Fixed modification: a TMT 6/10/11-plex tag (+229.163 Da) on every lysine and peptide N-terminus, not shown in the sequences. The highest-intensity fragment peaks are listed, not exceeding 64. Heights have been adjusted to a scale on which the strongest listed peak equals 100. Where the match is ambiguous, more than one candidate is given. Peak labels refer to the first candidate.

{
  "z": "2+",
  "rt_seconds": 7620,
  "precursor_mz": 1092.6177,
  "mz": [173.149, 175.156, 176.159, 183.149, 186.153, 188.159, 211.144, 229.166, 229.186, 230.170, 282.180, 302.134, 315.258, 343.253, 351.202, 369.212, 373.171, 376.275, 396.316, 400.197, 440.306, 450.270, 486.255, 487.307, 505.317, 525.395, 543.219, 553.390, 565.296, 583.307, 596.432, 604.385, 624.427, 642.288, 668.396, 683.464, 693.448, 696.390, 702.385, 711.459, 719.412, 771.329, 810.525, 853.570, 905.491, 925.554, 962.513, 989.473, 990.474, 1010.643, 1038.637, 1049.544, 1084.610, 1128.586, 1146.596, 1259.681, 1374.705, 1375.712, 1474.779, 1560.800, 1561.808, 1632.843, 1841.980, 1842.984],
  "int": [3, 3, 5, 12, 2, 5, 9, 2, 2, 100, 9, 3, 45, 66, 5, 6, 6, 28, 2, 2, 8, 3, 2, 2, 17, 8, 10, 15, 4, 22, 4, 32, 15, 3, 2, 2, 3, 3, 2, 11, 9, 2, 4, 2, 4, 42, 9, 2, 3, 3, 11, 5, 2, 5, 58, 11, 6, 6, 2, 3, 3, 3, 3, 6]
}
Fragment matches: 376.275 y1 | 505.317 y2 | 604.385 y3 | 719.412 y4 | 905.491 y5 | 962.513 y6 | 1049.544 y7 | 1146.596 y8 | 1259.681 y9 | 1374.705 y10 | 1560.800 y12 | 1841.980 y15 | 343.253 b1 | 440.306 b2 | 553.390 b3 | 624.427 b4 | 711.459 b5 | 810.525 b6 | 925.554 b7 | 1038.637 b8 | 487.307 y2-18 | 702.385 y4-17 | 1128.586 y8-18 | 693.448 b5-18 | 315.258 a1 | 525.395 a3 | 596.432 a4 | 683.464 a5 | 1010.643 a8 | 183.149 int. PI-28 | 211.144 int. PI | 282.180 int. PIA | 302.134 int. SVD | 369.212 int. PIAS | 373.171 int. ASVD | 543.219 int. PSGWD | 583.307 int. PIASVD | 642.288 int. PSGWDV | 230.170 whole tag | 1375.712 y10 13C | 1561.808 y12 13C
Peptide call: LPIASVDIPSGWDVEK
Est. probability: 99%
Next best: none
Mods: only the fixed ones
Molecular formula: C95[13C]8H164N20[15N]2O29
Theoretical neutral mass: 2183.2244 Da
Precursor mass error: -1.6 ppm
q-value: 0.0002
Stretches of unproven order: none

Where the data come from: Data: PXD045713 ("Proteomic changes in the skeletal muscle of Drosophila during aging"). The sample is from Drosophila melanogaster. Conditions of this sample: run type: fraction series; strain: w1118; material: thorax (skeletal muscle), male; mixed conditions: age 1 week and 8 weeks; fraction: 1. Protease used: trypsin. Spectra from Orbitrap Fusion, fragmentation method HCD.